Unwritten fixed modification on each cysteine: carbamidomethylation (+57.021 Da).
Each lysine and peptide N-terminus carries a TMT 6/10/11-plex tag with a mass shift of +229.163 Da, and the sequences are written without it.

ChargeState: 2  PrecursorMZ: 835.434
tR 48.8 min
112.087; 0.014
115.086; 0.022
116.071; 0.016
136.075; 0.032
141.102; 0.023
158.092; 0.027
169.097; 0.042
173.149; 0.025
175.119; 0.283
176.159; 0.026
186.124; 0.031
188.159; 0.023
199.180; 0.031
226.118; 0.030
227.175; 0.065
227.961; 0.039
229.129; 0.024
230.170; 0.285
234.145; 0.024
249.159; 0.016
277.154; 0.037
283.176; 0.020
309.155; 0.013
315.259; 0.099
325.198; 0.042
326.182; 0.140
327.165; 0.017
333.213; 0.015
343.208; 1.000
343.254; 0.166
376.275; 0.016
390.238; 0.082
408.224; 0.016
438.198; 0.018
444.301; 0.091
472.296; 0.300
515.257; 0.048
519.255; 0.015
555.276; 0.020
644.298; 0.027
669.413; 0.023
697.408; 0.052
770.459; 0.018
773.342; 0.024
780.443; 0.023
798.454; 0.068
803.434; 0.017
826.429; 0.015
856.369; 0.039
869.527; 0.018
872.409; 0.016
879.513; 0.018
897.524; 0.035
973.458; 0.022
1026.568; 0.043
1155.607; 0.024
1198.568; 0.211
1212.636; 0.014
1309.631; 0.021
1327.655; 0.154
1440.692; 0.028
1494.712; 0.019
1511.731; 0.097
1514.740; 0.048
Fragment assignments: y1 +R = 175.119; y3 +PA = 343.208; y5 +GD = 515.257; y6 +E = 644.298; y7 +E = 773.342; y8 +V = 872.409; y9 +T = 973.458; y11 +PQ = 1198.568; b1 +L = 343.254; b2 +E = 472.296; b4 +PQ = 697.408; b5 +T = 798.454; b6 +V = 897.524; b7 +E = 1026.568; b8 +E = 1155.607; b9 +G = 1212.636; b10 +D = 1327.655; y1-NH3 = 158.092; y2-NH3 = 229.129; y3-H2O = 325.198; y3-NH3 = 326.182; b5-H2O = 780.443; b6-H2O = 879.513; a1 = 315.259; a2 = 444.301; a4 = 669.413; a5 = 770.459; a6 = 869.527; p-H2O^2 = 826.429; PA-CO internal = 141.102; PA internal = 169.097; PQ internal = 226.118; PQT-H2O internal = 309.155; PQT internal = 327.165; PQTVE internal = 555.276; imm. R-NH3 = 112.087; cleaved tag = 230.170
Call: LEPQTVEEGDPAR
Match confidence: confident, 99%
Close rivals: nothing close
Mods: only the fixed ones
Monoisotopic mass: 1668.8522 Da
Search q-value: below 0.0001
Precursor neutral mass: 1668.853 Da
Residues the ladder does not order: P3-Q4, P11-A12

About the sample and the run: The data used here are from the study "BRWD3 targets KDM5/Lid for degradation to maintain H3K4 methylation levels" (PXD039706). The sample material stems from Drosophila melanogaster. Experimental condition: material: embryos; time: 18-24 h after egg laying; extract: anti-HA immunoprecipitation; mixed conditions: BRWD3-HA IP and Oregon-R control IP, 3 replicates each. Enzymatic digestion was performed using trypsin. Mass spectrometer Orbitrap Fusion, fragmentation HCD.